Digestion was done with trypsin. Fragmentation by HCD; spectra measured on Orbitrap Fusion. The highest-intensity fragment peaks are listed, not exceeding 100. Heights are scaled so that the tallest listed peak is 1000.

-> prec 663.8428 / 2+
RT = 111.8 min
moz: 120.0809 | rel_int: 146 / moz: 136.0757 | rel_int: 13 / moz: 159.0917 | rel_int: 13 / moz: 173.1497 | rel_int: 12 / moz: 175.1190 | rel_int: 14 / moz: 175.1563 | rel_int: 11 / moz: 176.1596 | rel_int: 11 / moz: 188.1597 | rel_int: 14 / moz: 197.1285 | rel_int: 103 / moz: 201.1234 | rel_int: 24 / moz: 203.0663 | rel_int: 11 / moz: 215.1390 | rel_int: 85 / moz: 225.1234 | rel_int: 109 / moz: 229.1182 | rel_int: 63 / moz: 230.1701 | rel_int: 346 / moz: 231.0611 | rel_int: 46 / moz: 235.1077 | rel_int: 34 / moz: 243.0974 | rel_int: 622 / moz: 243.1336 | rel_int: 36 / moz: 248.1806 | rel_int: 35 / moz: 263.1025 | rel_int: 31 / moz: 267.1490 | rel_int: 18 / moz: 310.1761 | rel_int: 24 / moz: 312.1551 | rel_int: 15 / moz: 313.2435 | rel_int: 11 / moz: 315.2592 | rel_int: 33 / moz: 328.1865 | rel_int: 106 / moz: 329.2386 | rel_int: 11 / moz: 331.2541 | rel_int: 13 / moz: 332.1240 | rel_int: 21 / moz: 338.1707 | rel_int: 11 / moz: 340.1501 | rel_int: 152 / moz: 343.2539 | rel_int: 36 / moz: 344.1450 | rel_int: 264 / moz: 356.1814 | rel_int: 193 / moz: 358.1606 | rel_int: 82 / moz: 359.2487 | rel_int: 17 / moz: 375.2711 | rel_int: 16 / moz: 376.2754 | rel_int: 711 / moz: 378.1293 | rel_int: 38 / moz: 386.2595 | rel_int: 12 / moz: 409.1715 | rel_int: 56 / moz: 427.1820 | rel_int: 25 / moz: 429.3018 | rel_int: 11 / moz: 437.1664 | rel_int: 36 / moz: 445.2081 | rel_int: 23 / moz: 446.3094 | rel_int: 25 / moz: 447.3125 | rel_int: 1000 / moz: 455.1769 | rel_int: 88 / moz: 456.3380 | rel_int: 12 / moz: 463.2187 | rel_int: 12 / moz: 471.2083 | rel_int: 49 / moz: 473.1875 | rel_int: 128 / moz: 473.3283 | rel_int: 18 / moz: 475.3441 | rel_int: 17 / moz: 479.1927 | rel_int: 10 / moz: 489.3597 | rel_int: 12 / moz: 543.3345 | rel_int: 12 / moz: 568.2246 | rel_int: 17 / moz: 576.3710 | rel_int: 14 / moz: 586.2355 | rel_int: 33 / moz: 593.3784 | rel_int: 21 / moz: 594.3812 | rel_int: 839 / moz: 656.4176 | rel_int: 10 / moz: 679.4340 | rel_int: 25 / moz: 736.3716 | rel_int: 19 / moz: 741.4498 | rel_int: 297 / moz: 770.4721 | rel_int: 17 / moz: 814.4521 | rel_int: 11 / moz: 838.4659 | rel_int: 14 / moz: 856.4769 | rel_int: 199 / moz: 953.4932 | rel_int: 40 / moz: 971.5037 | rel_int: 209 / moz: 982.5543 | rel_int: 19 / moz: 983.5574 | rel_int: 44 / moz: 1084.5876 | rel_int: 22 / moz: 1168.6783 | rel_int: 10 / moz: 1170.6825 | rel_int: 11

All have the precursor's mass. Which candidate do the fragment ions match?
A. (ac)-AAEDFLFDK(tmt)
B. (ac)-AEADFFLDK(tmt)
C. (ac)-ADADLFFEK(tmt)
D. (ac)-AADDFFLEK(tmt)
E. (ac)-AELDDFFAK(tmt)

Final answer: E, (ac)-AELDDFFAK(tmt).

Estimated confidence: 0.99
Interpreted peaks:
376.2754: y1
447.3125: y2
594.3812: y3
741.4498: y4
856.4769: y5
971.5037: y6
1084.5876: y7
243.0974: b2
356.1814: b3
471.2083: b4
586.2355: b5
359.2487: y1-NH3
429.3018: y2-H2O
576.3710: y3-H2O
838.4659: y5-H2O
953.4932: y6-H2O
338.1707: b3-H2O
568.2246: b5-H2O
328.1865: a3
201.1234: internal LD-CO
203.0663: internal DD-CO
215.1390: internal EL-CO
225.1234: internal EL-H2O
229.1182: internal LD
231.0611: internal DD
235.1077: internal DF-CO
243.1336: internal EL
263.1025: internal DF
340.1501: internal ELD-H2O
344.1450: internal LDD
358.1606: internal ELD
378.1293: internal DDF
473.1875: internal ELDD
120.0809: F immonium
230.1701: whole tag